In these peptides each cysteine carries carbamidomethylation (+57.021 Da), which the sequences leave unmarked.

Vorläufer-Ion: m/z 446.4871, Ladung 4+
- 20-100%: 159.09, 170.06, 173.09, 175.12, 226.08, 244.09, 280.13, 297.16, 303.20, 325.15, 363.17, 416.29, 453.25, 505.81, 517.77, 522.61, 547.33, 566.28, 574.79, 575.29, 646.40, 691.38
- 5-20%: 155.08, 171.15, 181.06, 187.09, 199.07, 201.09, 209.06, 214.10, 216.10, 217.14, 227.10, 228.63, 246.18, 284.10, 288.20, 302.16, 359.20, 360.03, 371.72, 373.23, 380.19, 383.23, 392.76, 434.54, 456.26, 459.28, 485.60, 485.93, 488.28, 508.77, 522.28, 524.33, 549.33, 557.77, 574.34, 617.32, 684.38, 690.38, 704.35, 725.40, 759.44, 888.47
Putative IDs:
1. AEQSGYHPEVILAGRR | 0.99
Modifications: none; Monoisotopic mass: 1781.9173 Da; Error: +1.1 ppm; Matched intensity: 18%; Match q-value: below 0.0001; Protein: UDP-glucose/GDP-mannose dehydrogenase family protein (SPO0556, Q5LVY8); Position in protein: 284-299; Species: Ruegeria pomeroyi; Observed mass: 1781.919 Da
Peak assignments:
- 173.09: a2
- 175.12: y1
- 201.09: b2
- 383.23: y10^3
- 392.76: y7^2
- 459.28: y4
- 485.60: y13^3
- 485.93: y13^3+i
- 505.81: y9^2
- 574.34: y10^2
- 684.38: y12^2

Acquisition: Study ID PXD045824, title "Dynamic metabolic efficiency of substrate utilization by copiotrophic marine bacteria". The study covers Alteromonas macleodii and Ruegeria pomeroyi DSS-3. Proteolysis: trypsin. The instrument was Orbitrap Fusion.